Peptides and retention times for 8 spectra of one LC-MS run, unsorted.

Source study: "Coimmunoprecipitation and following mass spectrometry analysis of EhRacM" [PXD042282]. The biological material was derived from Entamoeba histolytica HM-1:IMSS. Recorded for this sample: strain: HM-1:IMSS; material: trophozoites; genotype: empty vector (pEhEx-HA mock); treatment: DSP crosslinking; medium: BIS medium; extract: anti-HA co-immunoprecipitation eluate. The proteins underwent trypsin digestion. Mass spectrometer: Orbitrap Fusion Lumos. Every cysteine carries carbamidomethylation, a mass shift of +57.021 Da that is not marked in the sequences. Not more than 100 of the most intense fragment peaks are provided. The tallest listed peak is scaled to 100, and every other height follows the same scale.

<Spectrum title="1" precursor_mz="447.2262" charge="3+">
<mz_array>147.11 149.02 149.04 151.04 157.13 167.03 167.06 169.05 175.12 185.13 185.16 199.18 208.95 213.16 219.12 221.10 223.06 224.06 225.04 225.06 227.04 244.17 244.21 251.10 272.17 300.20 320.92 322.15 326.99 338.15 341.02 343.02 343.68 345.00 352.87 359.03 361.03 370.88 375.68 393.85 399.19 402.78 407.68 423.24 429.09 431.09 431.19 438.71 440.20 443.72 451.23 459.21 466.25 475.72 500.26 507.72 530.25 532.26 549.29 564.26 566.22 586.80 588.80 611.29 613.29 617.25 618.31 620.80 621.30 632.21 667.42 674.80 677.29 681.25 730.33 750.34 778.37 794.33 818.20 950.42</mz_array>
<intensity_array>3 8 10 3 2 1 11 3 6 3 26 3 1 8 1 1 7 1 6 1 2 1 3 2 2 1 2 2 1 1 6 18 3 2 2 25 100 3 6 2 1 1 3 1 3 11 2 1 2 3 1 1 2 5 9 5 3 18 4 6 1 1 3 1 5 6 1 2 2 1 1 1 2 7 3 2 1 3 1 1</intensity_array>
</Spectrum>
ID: VILAEHM[+15.9949]AHM[+15.9949]R (0.99)
Fragment assignments: y1 at 175.12, y2 at 322.15, y3 at 459.21, y4 at 530.25, y5 at 677.29, y6++ at 407.68, y8++ at 507.72, y9++ at 564.26, y10++ at 620.80, b2 at 213.16, y4-CH4SO at 466.25, y5-CH4SO at 613.29, y6-CH4SO++ at 375.68, y8-CH4SO++ at 475.72, y9-CH4SO++ at 532.26, y10-CH4SO++ at 588.80, a2 at 185.16, y10++ iso1 at 621.30
Elution time: 22.8 minutes

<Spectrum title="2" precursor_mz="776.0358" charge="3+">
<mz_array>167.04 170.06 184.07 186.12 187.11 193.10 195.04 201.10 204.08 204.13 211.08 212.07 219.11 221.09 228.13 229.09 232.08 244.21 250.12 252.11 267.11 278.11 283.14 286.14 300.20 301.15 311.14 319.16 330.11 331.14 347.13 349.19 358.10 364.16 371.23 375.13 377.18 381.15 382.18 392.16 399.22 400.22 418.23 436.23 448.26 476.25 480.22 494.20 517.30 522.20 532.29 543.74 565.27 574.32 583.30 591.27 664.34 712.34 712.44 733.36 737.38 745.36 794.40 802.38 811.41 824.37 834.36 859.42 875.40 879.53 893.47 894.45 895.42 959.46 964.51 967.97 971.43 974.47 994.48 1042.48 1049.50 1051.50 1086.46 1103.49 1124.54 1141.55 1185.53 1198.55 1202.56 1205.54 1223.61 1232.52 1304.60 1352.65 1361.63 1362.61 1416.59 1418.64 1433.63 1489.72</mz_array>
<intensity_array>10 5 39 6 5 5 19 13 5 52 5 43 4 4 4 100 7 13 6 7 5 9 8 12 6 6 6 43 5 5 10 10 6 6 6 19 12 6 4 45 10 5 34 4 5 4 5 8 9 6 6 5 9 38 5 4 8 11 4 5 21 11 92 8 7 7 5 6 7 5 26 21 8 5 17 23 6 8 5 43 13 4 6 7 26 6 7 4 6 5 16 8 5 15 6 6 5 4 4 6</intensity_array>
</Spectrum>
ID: NNYFALNHEVCAVGYGVVDGK (0.99)
Fragment assignments: y2 at 204.13, y3 at 319.16, y4 at 418.23, y5 at 517.30, y6 at 574.32, y7 at 737.38, y8 at 794.40, y9 at 893.47, y10 at 964.51, y11 at 1124.54, y12 at 1223.61, y13 at 1352.65, y14 at 1489.72, y14++ at 745.36, y15++ at 802.38, y18++ at 967.97, y19++ at 1049.50, b2 at 229.09, b3 at 392.16, b9 at 1103.49, b10 at 1202.56, b12 at 1433.63, y2-H2O at 186.12, y2-NH3 at 187.11, y3-H2O at 301.15, y4-H2O at 400.22, y18-NH3++ at 959.46, b2-H2O at 211.08, b2-NH3 at 212.07, b3-NH3 at 375.13, b4-NH3 at 522.20, b9-NH3 at 1086.46, b9-NH3++ at 543.74, b10-NH3 at 1185.53, b12-NH3 at 1416.59, a2 at 201.10, a3 at 364.16, GY-CO internal at 193.10, CA-CO internal at 204.08, FA internal at 219.11, GY internal at 221.09, LN internal at 228.13, CA internal at 232.08, NY-CO internal at 250.12, NH internal at 252.11, HE internal at 267.11, NY internal at 278.11, YF-CO internal at 283.14, YF internal at 311.14, VCA internal at 331.14, VGYG internal at 377.18, NHE internal at 381.15, YFA internal at 382.18, ALNH internal at 436.23, NHEV internal at 480.22
Elution time: 66.7 minutes

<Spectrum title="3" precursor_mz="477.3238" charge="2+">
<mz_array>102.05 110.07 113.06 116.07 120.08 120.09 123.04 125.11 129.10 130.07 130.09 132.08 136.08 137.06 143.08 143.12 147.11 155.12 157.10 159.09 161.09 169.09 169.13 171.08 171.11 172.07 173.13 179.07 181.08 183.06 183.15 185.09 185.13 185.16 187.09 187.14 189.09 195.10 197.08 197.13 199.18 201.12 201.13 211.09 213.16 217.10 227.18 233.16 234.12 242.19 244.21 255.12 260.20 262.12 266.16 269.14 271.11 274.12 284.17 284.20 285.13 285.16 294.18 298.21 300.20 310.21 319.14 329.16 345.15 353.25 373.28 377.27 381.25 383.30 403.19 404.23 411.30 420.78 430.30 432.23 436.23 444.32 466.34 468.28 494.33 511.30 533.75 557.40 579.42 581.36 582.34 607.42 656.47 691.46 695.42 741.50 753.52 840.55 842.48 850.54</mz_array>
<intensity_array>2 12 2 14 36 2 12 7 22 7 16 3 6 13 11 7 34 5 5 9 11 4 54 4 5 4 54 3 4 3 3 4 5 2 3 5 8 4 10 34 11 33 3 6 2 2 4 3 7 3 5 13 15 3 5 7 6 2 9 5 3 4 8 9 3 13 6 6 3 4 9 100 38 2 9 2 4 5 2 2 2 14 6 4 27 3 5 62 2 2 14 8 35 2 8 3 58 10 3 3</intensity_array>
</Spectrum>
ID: LSPVLAILK (0.99)
Fragment assignments: y1 at 147.11, y2 at 260.20, y3 at 373.28, y4 at 444.32, y5 at 557.40, y6 at 656.47, y7 at 753.52, y7++ at 377.27, y8 at 840.55, y8++ at 420.78, b2 at 201.12, b6 at 581.36, y1-H2O at 129.10, y1-NH3 at 130.09, y2-H2O at 242.19, a2 at 173.13, SP-CO internal at 157.10, PV-CO internal at 169.13, SP internal at 185.09, LA internal at 185.13, VL-CO internal at 185.16, PV internal at 197.13, IL-CO internal at 199.18, VL internal at 213.16, IL internal at 227.18, VLA internal at 284.20, LAI internal at 298.21, PVL internal at 310.21, PVLA internal at 381.25, LAIL internal at 411.30, PVLAI internal at 494.33, PVLAIL internal at 607.42
Elution time: 74.3 minutes

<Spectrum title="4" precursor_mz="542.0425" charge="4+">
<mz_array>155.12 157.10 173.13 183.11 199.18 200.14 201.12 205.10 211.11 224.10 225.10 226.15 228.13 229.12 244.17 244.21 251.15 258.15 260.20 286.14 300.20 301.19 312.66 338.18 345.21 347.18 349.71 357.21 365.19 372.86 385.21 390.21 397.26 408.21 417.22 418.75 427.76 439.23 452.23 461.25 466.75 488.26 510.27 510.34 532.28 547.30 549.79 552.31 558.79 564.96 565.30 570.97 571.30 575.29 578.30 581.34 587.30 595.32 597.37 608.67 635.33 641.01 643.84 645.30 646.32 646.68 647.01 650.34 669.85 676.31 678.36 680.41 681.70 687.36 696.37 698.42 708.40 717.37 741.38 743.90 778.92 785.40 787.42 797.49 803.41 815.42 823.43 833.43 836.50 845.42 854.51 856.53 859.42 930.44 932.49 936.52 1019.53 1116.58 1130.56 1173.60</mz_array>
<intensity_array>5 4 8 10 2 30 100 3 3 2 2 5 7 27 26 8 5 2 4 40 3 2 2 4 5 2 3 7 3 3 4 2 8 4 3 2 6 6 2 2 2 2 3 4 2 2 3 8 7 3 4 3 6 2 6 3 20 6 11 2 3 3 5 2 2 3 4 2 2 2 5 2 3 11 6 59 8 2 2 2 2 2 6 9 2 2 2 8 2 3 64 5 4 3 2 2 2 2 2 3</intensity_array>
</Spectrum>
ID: NLNLHSISLGPSVHDVHTPK (0.99)
Fragment assignments: y2 at 244.17, y3 at 345.21, y5 at 581.34, y6 at 696.37, y7 at 833.43, y7++ at 417.22, y8 at 932.49, y8++ at 466.75, y9 at 1019.53, y9++ at 510.27, y10 at 1116.58, y10++ at 558.79, y10+++ at 372.86, y11 at 1173.60, y11++ at 587.30, y12++ at 643.84, y13++ at 687.36, y14++ at 743.90, y15++ at 787.42, y16+++ at 570.97, y17+++ at 608.67, y18+++ at 646.68, b2 at 228.13, y2-H2O at 226.15, y6-H2O at 678.36, y7-H2O at 815.42, y7-H2O++ at 408.21, y10-H2O++ at 549.79, y11-H2O++ at 578.30, b2-NH3 at 211.11, b5-NH3 at 575.29, b9-NH3++ at 488.26, b11-NH3++ at 565.30, a2 at 200.14, SLG internal at 258.15, LHS internal at 338.18, NLH internal at 365.19, NLHS internal at 452.23, y16+++ iso1 at 571.30, y18+++ iso1 at 647.01
Elution time: 54.5 minutes

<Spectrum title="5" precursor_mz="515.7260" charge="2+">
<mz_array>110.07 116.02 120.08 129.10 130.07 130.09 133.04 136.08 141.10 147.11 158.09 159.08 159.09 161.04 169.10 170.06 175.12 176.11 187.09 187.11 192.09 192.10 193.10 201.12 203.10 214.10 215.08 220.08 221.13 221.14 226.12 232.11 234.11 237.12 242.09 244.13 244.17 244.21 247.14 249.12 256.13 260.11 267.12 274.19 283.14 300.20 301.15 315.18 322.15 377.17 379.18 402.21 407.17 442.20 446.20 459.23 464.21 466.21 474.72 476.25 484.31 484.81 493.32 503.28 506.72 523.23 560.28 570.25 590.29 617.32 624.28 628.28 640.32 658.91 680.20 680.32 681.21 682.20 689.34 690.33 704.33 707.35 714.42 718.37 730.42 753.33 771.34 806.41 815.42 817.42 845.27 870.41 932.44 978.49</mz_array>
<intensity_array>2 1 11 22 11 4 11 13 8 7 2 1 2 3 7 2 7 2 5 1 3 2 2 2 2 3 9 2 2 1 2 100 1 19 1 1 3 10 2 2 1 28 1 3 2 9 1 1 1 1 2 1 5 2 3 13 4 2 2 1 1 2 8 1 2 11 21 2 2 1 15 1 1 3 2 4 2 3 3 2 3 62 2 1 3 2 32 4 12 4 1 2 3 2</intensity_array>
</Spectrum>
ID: CVFTGSGM[+15.9949]R (0.99)
Fragment assignments: y1 at 175.12, y2 at 322.15, y3 at 379.18, y4 at 466.21, y5 at 523.23, y6 at 624.28, y7 at 771.34, y8 at 870.41, b2 at 260.11, b3 at 407.17, y1-NH3 at 158.09, y3-CH4SO at 315.18, y4-CH4SO at 402.21, y5-CH4SO at 459.23, y6-CH4SO at 560.28, y7-CH4SO at 707.35, y7-H2O at 753.33, y7-H2O++ at 377.17, y8-CH4SO at 806.41, b2-H2O at 242.09, a1 at 133.04, a2 at 232.11, prec-H2O++ at 506.72, F immonium at 120.08
Elution time: 31.4 minutes

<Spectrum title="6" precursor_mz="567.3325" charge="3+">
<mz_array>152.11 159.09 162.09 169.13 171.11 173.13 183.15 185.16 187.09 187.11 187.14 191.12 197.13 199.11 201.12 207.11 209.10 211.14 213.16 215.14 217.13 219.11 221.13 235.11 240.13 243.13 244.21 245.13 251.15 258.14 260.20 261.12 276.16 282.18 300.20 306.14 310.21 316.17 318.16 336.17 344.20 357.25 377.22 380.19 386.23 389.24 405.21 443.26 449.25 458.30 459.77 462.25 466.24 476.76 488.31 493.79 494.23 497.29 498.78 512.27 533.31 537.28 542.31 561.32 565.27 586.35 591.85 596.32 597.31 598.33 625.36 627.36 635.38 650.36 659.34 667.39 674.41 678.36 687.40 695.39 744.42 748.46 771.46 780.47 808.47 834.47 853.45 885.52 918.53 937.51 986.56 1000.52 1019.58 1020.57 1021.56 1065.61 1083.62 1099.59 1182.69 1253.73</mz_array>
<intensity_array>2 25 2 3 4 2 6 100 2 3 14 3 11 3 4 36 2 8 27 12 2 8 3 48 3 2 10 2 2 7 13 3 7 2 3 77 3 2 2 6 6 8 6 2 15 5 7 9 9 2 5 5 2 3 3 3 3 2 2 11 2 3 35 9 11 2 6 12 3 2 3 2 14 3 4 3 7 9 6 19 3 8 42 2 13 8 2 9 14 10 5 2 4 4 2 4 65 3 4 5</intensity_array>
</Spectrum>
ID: LVSFAVPTHIFVIEK (0.99)
Fragment assignments: y2 at 276.16, y3 at 389.24, y4 at 488.31, y5 at 635.38, y6 at 748.46, y7 at 885.52, y7++ at 443.26, y8 at 986.56, y8++ at 493.79, y9 at 1083.62, y9++ at 542.31, y10 at 1182.69, y10++ at 591.85, y11 at 1253.73, y11++ at 627.36, y13++ at 744.42, b2 at 213.16, b9++ at 476.76, b10 at 1065.61, b10++ at 533.31, y2-H2O at 258.14, b3-H2O at 282.18, a2 at 185.16, prec-H2O+++ at 561.32, SFA internal at 306.14, PTH-H2O internal at 318.16, PTH internal at 336.17, VSFA internal at 405.21, PTHI internal at 449.25, HIFV internal at 497.29, PTHIF internal at 596.32, PTHIFV internal at 695.39
Likely co-fragmented peptide: LTFPLVSDIK [z=2] - b2 at 215.14, y2 at 260.20, y4 at 462.25, y6 at 674.41, y7 at 771.46, y8 at 918.53, y9 at 1019.58
Elution time: 76.9 minutes

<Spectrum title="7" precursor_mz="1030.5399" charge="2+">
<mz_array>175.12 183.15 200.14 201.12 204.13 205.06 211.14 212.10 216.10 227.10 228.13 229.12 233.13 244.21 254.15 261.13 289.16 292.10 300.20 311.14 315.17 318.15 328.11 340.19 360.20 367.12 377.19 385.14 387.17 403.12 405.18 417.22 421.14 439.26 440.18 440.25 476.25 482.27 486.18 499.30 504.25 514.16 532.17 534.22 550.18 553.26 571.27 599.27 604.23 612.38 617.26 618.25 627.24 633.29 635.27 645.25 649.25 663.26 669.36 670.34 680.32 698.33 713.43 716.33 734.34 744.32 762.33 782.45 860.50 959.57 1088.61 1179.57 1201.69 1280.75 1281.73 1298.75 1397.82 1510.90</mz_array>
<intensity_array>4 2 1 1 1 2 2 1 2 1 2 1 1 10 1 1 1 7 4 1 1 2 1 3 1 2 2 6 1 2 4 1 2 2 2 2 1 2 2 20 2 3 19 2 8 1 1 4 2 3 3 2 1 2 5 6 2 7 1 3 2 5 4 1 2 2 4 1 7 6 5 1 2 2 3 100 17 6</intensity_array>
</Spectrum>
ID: EESGM[+15.9949]IVPIEVFTLPLNR (0.99)
Fragment assignments: y1 at 175.12, y2 at 289.16, y4 at 499.30, y5 at 612.38, y6 at 713.43, y7 at 860.50, y8 at 959.57, y9 at 1088.61, y10 at 1201.69, y11 at 1298.75, y12 at 1397.82, y13 at 1510.90, b5 at 550.18, b6 at 663.26, b7 at 762.33, y4-NH3 at 482.27, y11-NH3 at 1281.73, b3-H2O at 328.11, b4-H2O at 385.14, b5-CH4SO at 486.18, b5-H2O at 532.17, b6-CH4SO at 599.27, b6-H2O at 645.25, b7-CH4SO at 698.33, b7-H2O at 744.32, a6 at 635.27, a7 at 734.34, PI-CO internal at 183.15, LN-CO internal at 200.14, EV-CO internal at 201.12, GM[+15.9949] internal at 205.06, PI internal at 211.14, LN internal at 228.13, EV internal at 229.12, M[+15.9949]I-CO internal at 233.13, M[+15.9949]I internal at 261.13, SGM[+15.9949] internal at 292.10, GM[+15.9949]I internal at 318.15, PIE internal at 340.19, M[+15.9949]IV internal at 360.20, SGM[+15.9949]I internal at 405.18, GM[+15.9949]IV internal at 417.22, ESGM[+15.9949] internal at 421.14, VPIE internal at 439.26
Elution time: 87.1 minutes

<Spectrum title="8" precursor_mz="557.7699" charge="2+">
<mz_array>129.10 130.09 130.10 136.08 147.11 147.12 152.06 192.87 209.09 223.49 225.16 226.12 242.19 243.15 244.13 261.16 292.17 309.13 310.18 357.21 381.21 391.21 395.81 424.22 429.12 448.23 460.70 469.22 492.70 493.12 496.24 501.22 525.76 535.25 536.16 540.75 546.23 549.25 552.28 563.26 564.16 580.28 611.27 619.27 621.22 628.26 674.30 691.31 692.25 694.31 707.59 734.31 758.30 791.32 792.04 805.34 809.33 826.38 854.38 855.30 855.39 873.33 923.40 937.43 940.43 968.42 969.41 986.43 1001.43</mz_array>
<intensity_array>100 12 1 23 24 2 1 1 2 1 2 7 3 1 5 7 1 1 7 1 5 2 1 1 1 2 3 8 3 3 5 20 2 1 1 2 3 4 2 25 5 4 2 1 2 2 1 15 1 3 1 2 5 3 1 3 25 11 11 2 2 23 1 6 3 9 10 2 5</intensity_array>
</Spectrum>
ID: RAYGDQYNK (0.99)
Fragment assignments: y1 at 147.11, y2 at 261.16, y3 at 424.22, y4 at 552.28, b3 at 391.21, b4 at 448.23, b5 at 563.26, b6 at 691.31, b7 at 854.38, b8 at 968.42, y1-H2O at 129.10, y1-NH3 at 130.09, y2-H2O at 243.15, y2-NH3 at 244.13, y4-NH3 at 535.25, b5-NH3 at 546.23, a7 at 826.38, a8 at 940.43, prec-NH3++ at 549.25, Y immonium at 136.08
Likely co-fragmented peptide: IKDM[+15.9949]DDAYK [z=2] - b2 at 242.19, y2 at 310.18, b3 at 357.21, y3 at 381.21, y4 at 496.24, y5 at 611.27, b5 at 619.27, b6 at 734.31, y6 at 758.30, b7 at 805.34, y7 at 873.33, y8 at 1001.43
Elution time: 19.6 minutes